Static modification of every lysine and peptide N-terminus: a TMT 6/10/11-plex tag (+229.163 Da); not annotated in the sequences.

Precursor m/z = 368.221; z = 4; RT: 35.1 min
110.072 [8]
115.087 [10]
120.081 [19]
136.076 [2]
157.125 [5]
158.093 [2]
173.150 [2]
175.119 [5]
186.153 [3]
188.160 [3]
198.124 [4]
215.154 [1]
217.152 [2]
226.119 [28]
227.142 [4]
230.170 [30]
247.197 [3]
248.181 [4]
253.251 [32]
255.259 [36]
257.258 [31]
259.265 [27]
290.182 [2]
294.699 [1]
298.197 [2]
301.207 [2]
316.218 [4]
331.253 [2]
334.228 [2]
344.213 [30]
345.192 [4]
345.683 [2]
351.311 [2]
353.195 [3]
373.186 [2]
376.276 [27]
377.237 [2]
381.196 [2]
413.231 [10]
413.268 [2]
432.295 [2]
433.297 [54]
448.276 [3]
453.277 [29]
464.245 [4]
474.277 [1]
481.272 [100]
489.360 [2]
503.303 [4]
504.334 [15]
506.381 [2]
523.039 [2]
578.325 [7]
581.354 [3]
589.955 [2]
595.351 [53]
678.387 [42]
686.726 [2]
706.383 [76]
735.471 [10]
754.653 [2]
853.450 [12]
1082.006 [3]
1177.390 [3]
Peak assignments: 376.276 y1 | 433.297 y2 | 217.152 y2²⁺ | 504.334 y3 | 344.213 b1 | 481.272 b2 | 578.325 b3 | 706.383 b4 | 853.450 b5 | 464.245 b2-NH3 | 316.218 a1 | 453.277 a2 | 678.387 a4 | 198.124 internal PQ-CO | 226.119 internal PQ | 373.186 internal PQF | 110.072 imm. H | 120.081 imm. F | 230.170 cleaved tag
Best candidate: NHPQFLAGK
How sure: near certain
Modifications: only the fixed ones | Elemental formula: C62[13C]8H110N16[15N]2O16 | Theoretical neutral mass: 1468.8556 Da | Cleavages seen: 8 of 8 | Measured neutral mass: 1468.855 Da

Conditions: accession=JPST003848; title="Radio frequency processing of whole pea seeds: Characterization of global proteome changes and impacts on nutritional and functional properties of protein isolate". The specimen is from Lathyrus oleraceus subsp. oleraceus. The sample: material: seed protein isolate. Proteolytic enzyme: trypsin. Instrument for these spectra: Q Exactive.